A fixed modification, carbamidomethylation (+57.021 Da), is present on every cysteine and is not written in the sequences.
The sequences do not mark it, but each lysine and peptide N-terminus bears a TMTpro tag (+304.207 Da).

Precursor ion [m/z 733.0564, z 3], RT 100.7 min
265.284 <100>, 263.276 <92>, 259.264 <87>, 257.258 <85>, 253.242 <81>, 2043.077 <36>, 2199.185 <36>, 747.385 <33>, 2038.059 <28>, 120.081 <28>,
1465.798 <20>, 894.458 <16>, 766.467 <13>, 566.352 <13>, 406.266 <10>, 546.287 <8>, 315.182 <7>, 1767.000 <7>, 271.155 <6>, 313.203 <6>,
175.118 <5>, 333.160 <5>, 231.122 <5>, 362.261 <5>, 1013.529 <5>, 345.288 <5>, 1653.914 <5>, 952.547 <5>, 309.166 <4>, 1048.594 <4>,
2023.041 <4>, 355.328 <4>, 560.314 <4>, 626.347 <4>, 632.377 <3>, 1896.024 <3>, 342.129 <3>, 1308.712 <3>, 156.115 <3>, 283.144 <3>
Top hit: TPEDFPSAPGQSIDK
Probability correct: 0.90
Chemical formula: C85[13C]14H155N19[15N]4O32 | Calculated monoisotopic mass: 2196.1560 Da | Mass error: -3.9 ppm | Cleavages seen: 7 of 14 | Protein match: eEF1A lysine and N-terminal methyltransferase (Mettl13, G3GZJ7) | Protein's organism: Cricetulus griseus | Neutral mass: 2196.147 Da | Peptide ends: one end was not made by the enzyme | Order not fixed by the main ion series: P2-D4, P6-S7, P9-Q11, S12-I13, D14-K15
Matched peaks:
265.284 <100> none, 263.276 <92> none, 259.264 <87> none, 257.258 <85> none, 253.242 <81> none, 2043.077 <36> none, 2199.185 <36> none, 747.385 <33> b4, 2038.059 <28> none, 120.081 <28> immonium F,
1465.798 <20> none, 894.458 <16> b5, 766.467 <13> y4, 566.352 <13> y2, 406.266 <10> b1, 546.287 <8> none, 315.182 <7> none, 1767.000 <7> none, 271.155 <6> none, 313.203 <6> none,
175.118 <5> none, 333.160 <5> none, 231.122 <5> none, 362.261 <5> none, 1013.529 <5> none, 345.288 <5> none, 1653.914 <5> none, 952.547 <5> none, 309.166 <4> none, 1048.594 <4> y7,
2023.041 <4> none, 355.328 <4> none, 560.314 <4> y8(2+), 626.347 <4> none, 632.377 <3> none, 1896.024 <3> none, 342.129 <3> none, 1308.712 <3> none, 156.115 <3> none, 283.144 <3> none

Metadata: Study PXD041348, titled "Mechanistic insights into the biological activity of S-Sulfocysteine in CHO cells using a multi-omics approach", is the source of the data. The sample originates from Cricetulus griseus. Conditions of this sample: run type: fraction series; strain: CHO-K1 GS; material: cells; extract: tryptic peptides, high pH reversed-phase fraction; fraction: fraction 2. Proteolysis was carried out with trypsin. Data were collected on timsTOF Pro.